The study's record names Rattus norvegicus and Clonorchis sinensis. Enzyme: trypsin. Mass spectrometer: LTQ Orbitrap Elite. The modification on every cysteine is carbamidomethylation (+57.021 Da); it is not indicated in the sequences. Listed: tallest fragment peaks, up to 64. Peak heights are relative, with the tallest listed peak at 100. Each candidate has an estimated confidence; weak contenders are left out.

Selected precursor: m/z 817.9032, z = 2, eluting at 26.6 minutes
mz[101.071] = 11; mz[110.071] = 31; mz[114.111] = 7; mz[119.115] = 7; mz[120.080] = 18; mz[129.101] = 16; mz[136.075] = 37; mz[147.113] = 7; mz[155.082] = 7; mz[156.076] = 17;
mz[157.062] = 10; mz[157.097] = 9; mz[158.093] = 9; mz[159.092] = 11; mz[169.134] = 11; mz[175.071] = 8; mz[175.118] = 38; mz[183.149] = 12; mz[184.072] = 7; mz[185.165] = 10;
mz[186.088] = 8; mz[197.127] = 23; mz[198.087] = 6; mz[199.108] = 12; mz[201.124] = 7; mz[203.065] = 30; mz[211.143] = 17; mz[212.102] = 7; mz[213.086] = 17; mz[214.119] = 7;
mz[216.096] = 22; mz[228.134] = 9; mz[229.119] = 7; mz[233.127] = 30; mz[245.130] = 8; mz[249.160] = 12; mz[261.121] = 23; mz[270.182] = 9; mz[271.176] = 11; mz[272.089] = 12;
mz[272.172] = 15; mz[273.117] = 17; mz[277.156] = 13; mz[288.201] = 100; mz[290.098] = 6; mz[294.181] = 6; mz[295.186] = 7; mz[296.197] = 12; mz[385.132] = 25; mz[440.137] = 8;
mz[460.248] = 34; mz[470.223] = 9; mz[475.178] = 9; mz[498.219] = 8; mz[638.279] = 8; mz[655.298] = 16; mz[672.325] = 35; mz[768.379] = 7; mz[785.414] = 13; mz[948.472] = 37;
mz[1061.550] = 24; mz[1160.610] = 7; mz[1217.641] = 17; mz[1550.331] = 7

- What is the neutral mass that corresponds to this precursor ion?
  1633.792 Da, calculated as (m/z − 1.00728) × 2.

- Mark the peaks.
  175.118 (y1); 288.201 (y2); 460.248 (y4); 672.325 (y6); 785.414 (y7); 948.472 (y8); 1061.550 (y9); 1160.610 (y10); 1217.641 (y11); 203.065 (b2); 290.098 (b3); 475.178 (b5); 158.093 (y1-NH3); 271.176 (y2-NH3); 655.298 (y6-NH3); 768.379 (y7-NH3); 272.089 (b3-H2O); 175.071 (a2); 129.101 (GV-CO internal); 157.097 (GV internal); 183.149 (LP-CO internal); 198.087 (SQ-H2O internal); 201.124 (DL-CO internal); 211.143 (LP internal); 213.086 (PD internal); 216.096 (SQ internal); 229.119 (DL internal); 270.182 (GVI internal); 273.117 (SQG internal); 385.132 (PDGD internal); 498.219 (PDGDL internal); 101.071 (imm Q); 136.075 (imm Y)

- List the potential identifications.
    SDSQGVIYLPDGDLR (99%)

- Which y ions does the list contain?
  y1, y2, y4, y6, y7, y8, y9, y10 and y11.